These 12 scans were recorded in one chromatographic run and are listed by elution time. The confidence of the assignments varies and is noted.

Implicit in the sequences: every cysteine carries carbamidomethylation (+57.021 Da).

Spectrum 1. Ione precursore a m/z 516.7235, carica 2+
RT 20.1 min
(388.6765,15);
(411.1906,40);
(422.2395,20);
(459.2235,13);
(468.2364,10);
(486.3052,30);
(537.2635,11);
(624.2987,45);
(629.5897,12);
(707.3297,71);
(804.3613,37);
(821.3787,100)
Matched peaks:
411.1906: y7-98^2+
422.2395: y3
537.2635: y4
624.2987: y5
707.3297: y6-98
821.3787: y7-98
Potential peptides:
1. LNT(ph)SDFQK, 95%

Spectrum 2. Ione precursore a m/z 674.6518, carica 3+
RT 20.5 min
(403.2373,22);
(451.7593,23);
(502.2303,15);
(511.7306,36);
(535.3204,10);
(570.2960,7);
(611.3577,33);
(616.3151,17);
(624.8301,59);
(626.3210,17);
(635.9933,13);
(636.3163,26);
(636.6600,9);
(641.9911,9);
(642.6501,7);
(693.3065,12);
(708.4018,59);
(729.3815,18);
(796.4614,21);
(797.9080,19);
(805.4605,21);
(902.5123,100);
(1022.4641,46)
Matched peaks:
403.2373: y7^2+
451.7593: y8^2+
511.7306: b9-98^2+
611.3577: y5
641.9911: parent-98^3+
708.4018: y6
729.3815: y13-98^2+
797.9080: y14-98^2+
805.4605: y7
902.5123: y8
1022.4641: b9-98
Potential peptides:
1. SELHQDRSS(ph)PPPPLPER, 75%
2. SELHQDRS(ph)SPPPPLPER, 15%

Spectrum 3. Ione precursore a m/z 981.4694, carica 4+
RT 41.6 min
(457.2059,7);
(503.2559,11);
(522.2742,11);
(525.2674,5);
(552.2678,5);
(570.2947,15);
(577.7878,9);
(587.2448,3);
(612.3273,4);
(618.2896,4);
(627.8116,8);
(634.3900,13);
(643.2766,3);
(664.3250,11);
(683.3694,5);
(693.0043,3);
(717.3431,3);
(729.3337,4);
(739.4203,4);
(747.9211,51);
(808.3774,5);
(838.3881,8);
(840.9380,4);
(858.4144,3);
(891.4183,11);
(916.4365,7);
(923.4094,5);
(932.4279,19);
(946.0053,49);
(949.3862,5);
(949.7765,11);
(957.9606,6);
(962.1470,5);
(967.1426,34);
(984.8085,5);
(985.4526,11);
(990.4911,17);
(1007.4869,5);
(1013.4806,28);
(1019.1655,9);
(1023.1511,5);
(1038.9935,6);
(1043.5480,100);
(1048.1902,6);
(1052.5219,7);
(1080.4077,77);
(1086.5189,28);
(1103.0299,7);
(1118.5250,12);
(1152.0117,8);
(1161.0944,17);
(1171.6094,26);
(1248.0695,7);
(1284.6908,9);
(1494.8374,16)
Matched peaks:
457.2059: b6
503.2559: y5
522.2742: y10^2+
552.2678: b7-18
570.2947: b7
577.7878: y11-17^2+
618.2896: y6
683.3694: b8
717.3431: y7
747.9211: y14^2+
946.0053: y19^2+
967.1426: y29^3+
1043.5480: y10
1118.5250: y33^3+
1161.0944: y24^2+
1171.6094: y11
1284.6908: y12
1494.8374: y14
Potential peptides:
1. GAAAADLLSSS(ph)PESQHGGTQSPGGGQPLLQPTKVDAAEGR, 50%
2. GAAAADLLSS(ph)SPESQHGGTQSPGGGQPLLQPTKVDAAEGR, 10%
3. GAAAADLLSSSPES(ph)QHGGTQSPGGGQPLLQPTKVDAAEGR, 10%
4. GAAAADLLSSSPESQHGGTQS(ph)PGGGQPLLQPTKVDAAEGR, 10%

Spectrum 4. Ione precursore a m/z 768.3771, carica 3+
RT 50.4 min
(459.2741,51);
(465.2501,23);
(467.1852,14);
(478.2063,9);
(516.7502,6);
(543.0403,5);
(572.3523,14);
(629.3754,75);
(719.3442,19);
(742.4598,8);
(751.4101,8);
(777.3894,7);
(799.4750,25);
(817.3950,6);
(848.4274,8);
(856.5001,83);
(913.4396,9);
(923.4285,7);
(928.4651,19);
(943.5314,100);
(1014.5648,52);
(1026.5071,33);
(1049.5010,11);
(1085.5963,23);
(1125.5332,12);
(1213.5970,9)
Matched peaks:
459.2741: y5
465.2501: b6-98
572.3523: y6
629.3754: y7
742.4598: y8
777.3894: b10-98
799.4750: y9
848.4274: b11-98
856.5001: y10
943.5314: y11
1014.5648: y12
1049.5010: b14-98
1085.5963: y13
Potential peptides:
1. GAS(ph)PLGPGSAAGSGAAASGGLGLGLGGR, 60%
2. GASPLGPGSAAGS(ph)GAAASGGLGLGLGGR, 25%
3. GASPLGPGS(ph)AAGSGAAASGGLGLGLGGR, 5%

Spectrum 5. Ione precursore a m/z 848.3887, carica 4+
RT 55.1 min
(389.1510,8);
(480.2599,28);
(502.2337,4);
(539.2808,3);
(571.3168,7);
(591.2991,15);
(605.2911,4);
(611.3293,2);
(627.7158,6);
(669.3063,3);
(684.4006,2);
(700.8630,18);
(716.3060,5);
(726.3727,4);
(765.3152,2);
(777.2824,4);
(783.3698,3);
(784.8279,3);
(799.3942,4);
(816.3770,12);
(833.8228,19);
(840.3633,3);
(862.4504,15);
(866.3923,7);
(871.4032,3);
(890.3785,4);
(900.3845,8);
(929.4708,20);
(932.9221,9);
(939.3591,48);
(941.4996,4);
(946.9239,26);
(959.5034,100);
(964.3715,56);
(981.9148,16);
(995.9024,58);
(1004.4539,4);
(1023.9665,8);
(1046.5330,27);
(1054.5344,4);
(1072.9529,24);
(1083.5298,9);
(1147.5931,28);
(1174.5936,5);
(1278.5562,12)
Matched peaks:
480.2599: y9^2+
539.2808: internal PGVTSP
591.2991: y5
700.8630: y14^2+
777.2824: b12^2+
783.3698: b7-98
784.8279: b13-98^2+
833.8228: b13^2+
862.4504: y8
890.3785: b15-98^2+
939.3591: b15^2+
941.4996: y9-18
946.9239: b16-98^2+
959.5034: y9
964.3715: b8-98
995.9024: b16^2+
1023.9665: b18-98^2+
1046.5330: y10
1072.9529: b18^2+
1147.5931: y11
Potential peptides:
1. RNS(ph)PM(ox)AQT(ph)PPCHLPNIPGVTSPGTLIEDSK, 90%

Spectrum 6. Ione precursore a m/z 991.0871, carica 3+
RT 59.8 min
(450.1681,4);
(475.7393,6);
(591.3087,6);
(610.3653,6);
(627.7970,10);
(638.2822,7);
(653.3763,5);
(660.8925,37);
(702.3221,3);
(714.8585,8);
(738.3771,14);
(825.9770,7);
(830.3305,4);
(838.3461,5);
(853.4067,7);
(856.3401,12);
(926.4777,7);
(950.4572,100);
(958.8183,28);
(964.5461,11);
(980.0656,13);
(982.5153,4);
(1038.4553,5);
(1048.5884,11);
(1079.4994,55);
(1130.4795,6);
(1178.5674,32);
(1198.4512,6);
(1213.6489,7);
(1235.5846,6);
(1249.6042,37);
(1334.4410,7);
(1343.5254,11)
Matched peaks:
450.1681: b4-18
591.3087: y5
738.3771: y6
853.4067: y7
856.3401: b7
950.4572: y8
1079.4994: y9
1178.5674: y10
1249.6042: y11
Potential peptides:
1. EHNSMWASLSS(ph)PDAEAVEPDFSSIER, 55%
2. EHNSMWAS(ph)LSSPDAEAVEPDFSSIER, 15%
3. EHNSMWASLS(ph)SPDAEAVEPDFSSIER, 15%

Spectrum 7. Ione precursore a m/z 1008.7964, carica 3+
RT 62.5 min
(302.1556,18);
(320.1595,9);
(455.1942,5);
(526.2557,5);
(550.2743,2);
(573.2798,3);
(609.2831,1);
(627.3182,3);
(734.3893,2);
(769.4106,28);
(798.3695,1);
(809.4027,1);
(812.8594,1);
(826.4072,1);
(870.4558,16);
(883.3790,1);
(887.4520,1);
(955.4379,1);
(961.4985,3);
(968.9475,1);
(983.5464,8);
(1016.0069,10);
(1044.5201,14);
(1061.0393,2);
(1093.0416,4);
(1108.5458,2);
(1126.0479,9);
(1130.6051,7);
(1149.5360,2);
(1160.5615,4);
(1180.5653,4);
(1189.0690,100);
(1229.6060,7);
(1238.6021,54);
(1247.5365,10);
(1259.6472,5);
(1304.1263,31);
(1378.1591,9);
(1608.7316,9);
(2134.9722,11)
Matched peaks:
302.1556: b3-18
320.1595: b3
550.2743: b5
573.2798: y5
769.4106: y7
870.4558: y8
883.3790: b15^2+
983.5464: y9
1016.0069: y17^2+
1044.5201: y18^2+
1126.0479: y19^2+
1130.6051: y10
1149.5360: b11-98
1160.5615: y20-98^2+
1189.0690: y21-98^2+
1238.6021: y22-98^2+
1247.5365: b11
1259.6472: y11
1304.1263: y23-98^2+
Potential peptides:
1. ATFMVGS(ph)YGPRPEEYEFLTPVEEAPK, 99%

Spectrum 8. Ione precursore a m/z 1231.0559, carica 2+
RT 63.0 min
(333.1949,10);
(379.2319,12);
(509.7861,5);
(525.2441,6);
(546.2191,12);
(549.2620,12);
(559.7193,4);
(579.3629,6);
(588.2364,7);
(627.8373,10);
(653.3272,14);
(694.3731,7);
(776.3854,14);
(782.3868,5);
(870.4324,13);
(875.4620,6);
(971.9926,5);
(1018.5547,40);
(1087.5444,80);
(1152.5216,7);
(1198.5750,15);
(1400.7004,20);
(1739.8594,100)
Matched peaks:
333.1949: y2
549.2620: y4
653.3272: internal PELGQQ
776.3854: y6
870.4324: y15^2+
875.4620: y7
1087.5444: y9
1198.5750: y10-17
1400.7004: y12
1739.8594: y15
Potential peptides:
1. (pyro)-QSST(ph)PSAPELGQQPDVNISEWK, 55%
2. (pyro)-QSS(ph)TPSAPELGQQPDVNISEWK, 15%
3. (pyro)-QSSTPS(ph)APELGQQPDVNISEWK, 10%
4. (pyro)-QS(ph)STPSAPELGQQPDVNISEWK, 5%

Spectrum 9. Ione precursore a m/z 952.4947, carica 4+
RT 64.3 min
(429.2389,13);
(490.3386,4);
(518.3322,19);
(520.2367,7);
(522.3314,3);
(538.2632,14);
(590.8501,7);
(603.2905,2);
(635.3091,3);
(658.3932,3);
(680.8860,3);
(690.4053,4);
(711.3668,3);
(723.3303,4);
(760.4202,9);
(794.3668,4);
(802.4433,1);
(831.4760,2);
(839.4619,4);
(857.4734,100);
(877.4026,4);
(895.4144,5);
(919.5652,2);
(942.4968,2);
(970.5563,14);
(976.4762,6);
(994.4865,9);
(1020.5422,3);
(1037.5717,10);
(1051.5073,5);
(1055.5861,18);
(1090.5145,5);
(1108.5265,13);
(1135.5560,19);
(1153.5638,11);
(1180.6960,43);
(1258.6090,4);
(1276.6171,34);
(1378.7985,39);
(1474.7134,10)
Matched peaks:
429.2389: y9^2+
518.3322: internal PPPLL
522.3314: internal PTPLL
538.2632: b6-98
590.8501: y12^2+
635.3091: b7-98
760.4202: y8
839.4619: y9-18
857.4734: y9
942.4968: b10-98
970.5563: y10
1055.5861: b11-98
1135.5560: b11-18
1153.5638: b11
1180.6960: y12
1378.7985: y14
Potential peptides:
1. AS(ph)PATQPPPLLPPSATGPDATVGGPAPTPLLPPSATASVK, 55%
2. ASPAT(ph)QPPPLLPPSATGPDATVGGPAPTPLLPPSATASVK, 35%

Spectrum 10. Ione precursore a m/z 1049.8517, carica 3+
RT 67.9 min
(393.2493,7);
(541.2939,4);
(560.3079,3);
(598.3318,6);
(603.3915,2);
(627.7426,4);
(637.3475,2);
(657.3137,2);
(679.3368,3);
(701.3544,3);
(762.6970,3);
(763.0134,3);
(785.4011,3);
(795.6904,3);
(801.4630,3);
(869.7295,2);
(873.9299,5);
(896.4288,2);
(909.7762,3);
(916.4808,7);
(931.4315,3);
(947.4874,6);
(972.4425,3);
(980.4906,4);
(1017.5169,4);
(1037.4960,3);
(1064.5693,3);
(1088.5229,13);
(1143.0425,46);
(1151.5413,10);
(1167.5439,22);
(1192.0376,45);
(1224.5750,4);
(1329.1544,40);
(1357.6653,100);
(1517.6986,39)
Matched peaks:
393.2493: b4-98
560.3079: y5
603.3915: b6-98
679.3368: y13^2+
701.3544: b6
801.4630: y7
873.9299: y16^2+
916.4808: y8
931.4315: y17^2+
1088.5229: y10
1167.5439: y21^2+
1329.1544: y24^2+
1357.6653: y13
1517.6986: y14
Potential peptides:
1. LPLS(ph)PIITLEEDTKCPATGDDLQSLGQR, 90%

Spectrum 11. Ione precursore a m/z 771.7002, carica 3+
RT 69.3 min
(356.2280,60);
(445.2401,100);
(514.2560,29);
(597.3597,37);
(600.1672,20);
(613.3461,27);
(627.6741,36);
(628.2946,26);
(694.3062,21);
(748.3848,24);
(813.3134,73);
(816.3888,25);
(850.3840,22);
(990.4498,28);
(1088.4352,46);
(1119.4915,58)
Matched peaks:
445.2401: y4
514.2560: y5-98
613.3461: b6
628.2946: y6-98
813.3134: y7
816.3888: y8-98
990.4498: y10-98
1088.4352: y10
1119.4915: y11-98
Potential peptides:
1. ELLVSALQELESSTSNS(ph)PSNK, 90%

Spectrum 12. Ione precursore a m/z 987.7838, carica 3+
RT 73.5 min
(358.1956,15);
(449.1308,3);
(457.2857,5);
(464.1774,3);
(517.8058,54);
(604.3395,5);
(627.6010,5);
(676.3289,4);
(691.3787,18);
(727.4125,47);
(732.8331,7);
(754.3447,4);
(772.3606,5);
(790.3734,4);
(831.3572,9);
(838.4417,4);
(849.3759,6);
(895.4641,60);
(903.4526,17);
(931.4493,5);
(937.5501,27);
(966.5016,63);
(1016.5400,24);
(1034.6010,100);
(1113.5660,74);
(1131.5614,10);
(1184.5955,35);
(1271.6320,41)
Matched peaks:
449.1308: internal DSMD
604.3395: y5
676.3289: b6-98
691.3787: y6
732.8331: b13-98^2+
790.3734: b7-98
838.4417: y7
895.4641: y8
903.4526: b8-98
966.5016: y9
1016.5400: b9-98
1113.5660: y10
1131.5614: b10-98
1184.5955: y11
1271.6320: y12
Potential peptides:
1. LS(ph)YSDKNLIDSMDQSAFAGFSFVNPK, 50%
2. LSYS(ph)DKNLIDSMDQSAFAGFSFVNPK, 50%

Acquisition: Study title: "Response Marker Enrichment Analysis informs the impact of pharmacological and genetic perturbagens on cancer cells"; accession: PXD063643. The biological material was derived from Homo sapiens. This study builds and validates an enrichment method, Response Marker Enrichment Analysis, for inferring the effects of drugs on cancer cells from proteomics data. In this phosphoproteomics set, three acute myeloid leukaemia cell lines (P31/FUJ, MV4-11, HL-60) were treated with cytarabine for 2, 6 or 24 hours or left as controls, in triplicate, to build compound activity marker signatures. Sample conditions: strain: P31/FUJ; material: acute myeloid leukaemia cell line cells; health: acute myeloid leukaemia; treatment: cytarabine; dose: 2 µM; time: 6 h; extract: phosphopeptide enrichment (TiO2). The protease used was trypsin. Instrument for these spectra: Q Exactive.